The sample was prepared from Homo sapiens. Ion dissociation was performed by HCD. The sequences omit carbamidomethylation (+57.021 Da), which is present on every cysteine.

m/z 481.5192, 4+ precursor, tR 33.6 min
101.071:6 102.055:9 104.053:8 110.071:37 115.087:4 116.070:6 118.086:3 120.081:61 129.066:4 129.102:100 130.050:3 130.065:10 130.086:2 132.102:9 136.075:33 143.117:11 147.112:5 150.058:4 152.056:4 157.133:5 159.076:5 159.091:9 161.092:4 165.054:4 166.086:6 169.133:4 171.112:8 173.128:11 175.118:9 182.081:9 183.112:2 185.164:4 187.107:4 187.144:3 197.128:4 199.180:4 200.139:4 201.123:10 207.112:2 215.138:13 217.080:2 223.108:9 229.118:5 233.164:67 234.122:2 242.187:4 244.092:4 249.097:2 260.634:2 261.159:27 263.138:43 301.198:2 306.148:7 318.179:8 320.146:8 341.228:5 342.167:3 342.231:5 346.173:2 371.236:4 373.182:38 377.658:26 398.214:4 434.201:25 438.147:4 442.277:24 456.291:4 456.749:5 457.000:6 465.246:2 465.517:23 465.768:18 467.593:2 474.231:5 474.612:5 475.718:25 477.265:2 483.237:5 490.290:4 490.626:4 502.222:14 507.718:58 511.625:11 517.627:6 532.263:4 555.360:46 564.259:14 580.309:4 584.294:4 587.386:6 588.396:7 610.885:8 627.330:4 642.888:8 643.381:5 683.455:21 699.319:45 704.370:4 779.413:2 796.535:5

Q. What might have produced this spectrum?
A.
- RTDEHDLM[Oxidation]LLKLARPV, very high

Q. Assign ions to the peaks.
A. 118.09 = y(1); 215.14 = y(2); 371.24 = y(3); 442.28 = y(4); 555.36 = y(5); 683.46 = y(6); 342.23 = y(6)^2+; 796.54 = y(7); 642.89 = y(11)^2+; 474.61 = y(12)^3+; 517.63 = y(13)^3+; 373.18 = b(3); 502.22 = b(4); 320.15 = b(5)^2+; 377.66 = b(6)^2+; 434.20 = b(7)^2+; 507.72 = b(8)^2+; 564.26 = b(9)^2+; 197.13 = y(2)-18; 610.89 = y(11)-64^2+; 474.23 = a(4); 465.52 = prec-64^4+; 477.27 = prec-17^4+; 341.23 = int. LAR; 102.06 = imm. E; 104.05 = imm. M; 110.07 = imm. H; 465.77 = prec-64^4+ 13C

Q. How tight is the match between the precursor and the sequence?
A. The mass error is +3.6 ppm, as the calculated m/z is 481.5175.

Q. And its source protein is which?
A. Kallikrein-10 (KLK10, O43240), residues 132 to 147.

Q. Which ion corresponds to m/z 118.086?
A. Ion: y(1). m/z: 118.086. Corresponds to the last residue (V), charge 1+.

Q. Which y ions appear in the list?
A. y1, y2, y3, y4, y5, y6, y7, y11, y12 and y13.